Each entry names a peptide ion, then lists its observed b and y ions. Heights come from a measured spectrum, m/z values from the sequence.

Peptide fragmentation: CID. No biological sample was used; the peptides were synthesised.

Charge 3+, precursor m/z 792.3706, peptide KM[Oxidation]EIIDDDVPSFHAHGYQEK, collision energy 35
* m/z=276.155, I=2 <y2>
* m/z=404.214, I=2 <y3>
* m/z=405.180, I=1 <b3>
* m/z=485.230, I=4 <y8^2+>
* m/z=518.264, I=2 <b4>
* m/z=558.765, I=3 <y9^2+>
* m/z=567.277, I=3 <y4>
* m/z=602.281, I=3 <y10^2+>
* m/z=624.299, I=10 <y5>
* m/z=631.348, I=4 <b5>
* m/z=650.807, I=43 <y11^2+>
* m/z=700.341, I=100 <y12^2+>
* m/z=703.829, I=1 <b12^2+>
* m/z=746.375, I=6 <b6>
* m/z=757.855, I=10 <y13^2+>
* m/z=761.358, I=17 <y6>
* m/z=772.359, I=30 <b13^2+>
* m/z=807.877, I=3 <b14^2+>
* m/z=815.368, I=13 <y14^2+>
* m/z=832.395, I=11 <y7>
* m/z=861.402, I=5 <b7>
* m/z=872.882, I=12 <y15^2+>
* m/z=876.406, I=6 <b15^2+>
* m/z=904.917, I=2 <b16^2+>
* m/z=929.424, I=17 <y16^2+>
* m/z=969.454, I=7 <y8>
* m/z=976.429, I=36 <b8>
* m/z=986.449, I=12 <b17^2+>
* m/z=1050.487, I=18 <y18^2+>
* m/z=1075.498, I=14 <b9>
* m/z=1115.000, I=11 <b19^2+>
* m/z=1116.522, I=6 <y9>
* m/z=1124.005, I=34 <y19^2+>
* m/z=1203.554, I=2 <y10>
* m/z=1300.607, I=10 <y11>
* m/z=1406.651, I=1 <b12>

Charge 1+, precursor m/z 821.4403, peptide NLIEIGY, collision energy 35
* m/z=239.103, I=2 <y2>
* m/z=341.218, I=26 <b3>
* m/z=352.187, I=3 <y3>
* m/z=470.261, I=89 <b4>
* m/z=481.229, I=18 <y4>
* m/z=583.345, I=100 <b5>
* m/z=594.313, I=11 <y5>
* m/z=640.366, I=65 <b6>
* m/z=707.397, I=1 <y6>

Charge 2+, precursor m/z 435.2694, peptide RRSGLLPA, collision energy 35
* m/z=187.108, I=86 <y2>
* m/z=229.135, I=2 <b4^2+>
* m/z=285.677, I=19 <b5^2+>
* m/z=300.192, I=5 <y3>
* m/z=313.210, I=7 <b2>
* m/z=342.219, I=51 <b6^2+>
* m/z=357.219, I=2 <y7^2+>
* m/z=390.746, I=26 <b7^2+>
* m/z=400.242, I=100 <b3>
* m/z=413.276, I=8 <y4>
* m/z=457.263, I=2 <b4>
* m/z=570.347, I=8 <b5>
* m/z=683.431, I=20 <b6>
* m/z=713.430, I=2 <y7>

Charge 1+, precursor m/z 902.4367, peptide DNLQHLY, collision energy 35
* m/z=343.161, I=2 <b3>
* m/z=432.224, I=15 <y3>
* m/z=471.220, I=2 <b4>
* m/z=560.283, I=2 <y4>
* m/z=608.279, I=35 <b5>
* m/z=673.367, I=3 <y5>
* m/z=721.363, I=100 <b6>
* m/z=787.410, I=13 <y6>

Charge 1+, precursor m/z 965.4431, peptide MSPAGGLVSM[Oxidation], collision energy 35
* m/z=352.154, I=2 <y3>
* m/z=465.238, I=6 <y4>
* m/z=501.213, I=1 <b6>
* m/z=522.259, I=2 <y5>
* m/z=579.281, I=8 <y6>
* m/z=614.297, I=18 <b7>
* m/z=650.318, I=1 <y7>
* m/z=713.365, I=58 <b8>
* m/z=747.371, I=100 <y8>
* m/z=800.397, I=17 <b9>
* m/z=834.403, I=2 <y9>

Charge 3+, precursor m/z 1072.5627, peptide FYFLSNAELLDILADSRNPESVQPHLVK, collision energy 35
* m/z=311.139, I=3 <b2>
* m/z=458.207, I=10 <b3>
* m/z=496.324, I=1 <y4>
* m/z=567.319, I=3 <y10^2+>
* m/z=571.292, I=3 <b4>
* m/z=593.377, I=6 <y5>
* m/z=624.341, I=4 <y11^2+>
* m/z=658.324, I=3 <b5>
* m/z=702.391, I=3 <y12^2+>
* m/z=721.436, I=2 <y6>
* m/z=745.907, I=20 <y13^2+>
* m/z=772.366, I=4 <b6>
* m/z=803.421, I=10 <y14^2+>
* m/z=820.504, I=2 <y7>
* m/z=838.939, I=8 <y15^2+>
* m/z=843.404, I=5 <b7>
* m/z=895.481, I=22 <y16^2+>
* m/z=907.536, I=7 <y8>
* m/z=952.023, I=27 <y17^2+>
* m/z=972.446, I=7 <b8>
* m/z=985.007, I=5 <b17^2+>
* m/z=1009.537, I=44 <y18^2+>
* m/z=1036.579, I=6 <y9>
* m/z=1042.028, I=13 <b18^2+>
* m/z=1085.530, I=4 <b9>
* m/z=1090.555, I=2 <b19^2+>
* m/z=1122.621, I=27 <y20^2+>
* m/z=1133.631, I=7 <y10>
* m/z=1155.076, I=2 <b20^2+>
* m/z=1187.142, I=54 <y21^2+>
* m/z=1198.614, I=7 <b10>
* m/z=1222.661, I=33 <y22^2+>
* m/z=1247.674, I=1 <y11>
* m/z=1279.682, I=42 <y23^2+>
* m/z=1312.156, I=5 <b23^2+>
* m/z=1313.641, I=7 <b11>
* m/z=1323.198, I=100 <y24^2+>
* m/z=1379.740, I=48 <y25^2+>
* m/z=1403.775, I=2 <y12>
* m/z=1426.725, I=4 <b12>
* m/z=1453.275, I=79 <y26^2+>
* m/z=1485.753, I=1 <b26^2+>
* m/z=1490.807, I=5 <y13>
* m/z=1535.288, I=4 <b27^2+>
* m/z=1539.809, I=3 <b13>
* m/z=1605.834, I=2 <y14>
* m/z=1610.846, I=1 <b14>